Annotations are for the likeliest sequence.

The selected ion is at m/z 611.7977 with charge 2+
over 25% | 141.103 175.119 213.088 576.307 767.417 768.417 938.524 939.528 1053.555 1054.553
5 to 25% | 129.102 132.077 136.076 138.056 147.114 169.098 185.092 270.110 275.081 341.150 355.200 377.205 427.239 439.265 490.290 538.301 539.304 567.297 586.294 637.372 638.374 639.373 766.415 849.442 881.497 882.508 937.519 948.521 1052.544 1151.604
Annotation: 147.114: y1 +K, 377.205: y3 +TE, 490.290: y4 +I, 849.442: y7 +DMI, 948.521: y8 +V, 275.081: b2 +NC(cam), 129.102: y1-H2O
What it could be:
- NC(cam)VDMIITEK | fairly high, 90%
Chemical formula: C50H87N13O18S2
Mass error: +6.1 ppm
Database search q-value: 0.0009
Neutral mass: 1221.581 Da
Order not fixed by the main ion series: N1-C2, D4-I6, T8-E9
Likely also present: APDGLEVTYVR/2 at m/z 610.32, with 169.098: b2, 175.119: y1, 341.150: b4, 538.301: y4, 637.372: y5, 766.415: y6

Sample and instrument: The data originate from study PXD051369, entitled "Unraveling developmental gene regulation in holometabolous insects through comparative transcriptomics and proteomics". The biological source of the sample is Bombyx mori. Recorded for this sample: material: whole animal; time: pupa, day 3 post-pupation; stage: pupa. Digested with trypsin. MS/MS on Orbitrap Exploris 480, fragmentation by HCD.